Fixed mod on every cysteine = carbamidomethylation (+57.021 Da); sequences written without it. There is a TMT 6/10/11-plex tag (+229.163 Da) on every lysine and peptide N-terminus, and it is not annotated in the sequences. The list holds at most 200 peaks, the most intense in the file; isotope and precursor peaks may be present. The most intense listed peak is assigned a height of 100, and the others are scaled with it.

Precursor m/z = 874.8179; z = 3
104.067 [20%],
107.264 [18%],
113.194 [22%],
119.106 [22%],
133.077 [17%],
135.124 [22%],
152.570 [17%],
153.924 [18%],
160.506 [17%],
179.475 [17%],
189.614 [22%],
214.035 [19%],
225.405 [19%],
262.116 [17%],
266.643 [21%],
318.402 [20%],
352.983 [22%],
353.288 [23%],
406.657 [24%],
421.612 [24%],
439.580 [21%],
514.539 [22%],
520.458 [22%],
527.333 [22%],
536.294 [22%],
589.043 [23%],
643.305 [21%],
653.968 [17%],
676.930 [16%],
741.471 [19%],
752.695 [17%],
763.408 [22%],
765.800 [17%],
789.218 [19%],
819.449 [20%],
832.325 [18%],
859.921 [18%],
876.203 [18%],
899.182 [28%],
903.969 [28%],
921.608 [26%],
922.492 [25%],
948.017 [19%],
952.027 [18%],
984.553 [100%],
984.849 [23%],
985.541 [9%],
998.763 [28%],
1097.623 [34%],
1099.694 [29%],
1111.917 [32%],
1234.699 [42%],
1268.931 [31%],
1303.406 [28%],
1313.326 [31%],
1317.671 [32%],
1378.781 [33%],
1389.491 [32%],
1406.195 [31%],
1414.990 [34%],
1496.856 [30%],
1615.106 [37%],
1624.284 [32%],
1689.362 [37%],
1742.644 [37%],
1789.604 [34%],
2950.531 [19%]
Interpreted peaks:
y6 763.408
b5 741.471
b7 984.553
b8 1097.623
Proposed peptide: IGIIDENLITFSSNLGTGDGK - low

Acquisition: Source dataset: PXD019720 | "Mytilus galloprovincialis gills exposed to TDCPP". Sample from Mytilus galloprovincialis. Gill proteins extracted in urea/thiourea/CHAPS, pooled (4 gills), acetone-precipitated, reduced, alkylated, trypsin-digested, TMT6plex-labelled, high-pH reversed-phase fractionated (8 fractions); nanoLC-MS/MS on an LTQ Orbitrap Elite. The sample: run type: fraction series; material: gills; mixed conditions: control, solvent control (acetone) and TDCPP 10 µg/L at 7 and 28 days; extract: high pH reversed-phase peptide fraction; fraction: fraction 6. The digesting enzyme was trypsin. The instrument in this experiment was LTQ Orbitrap Elite.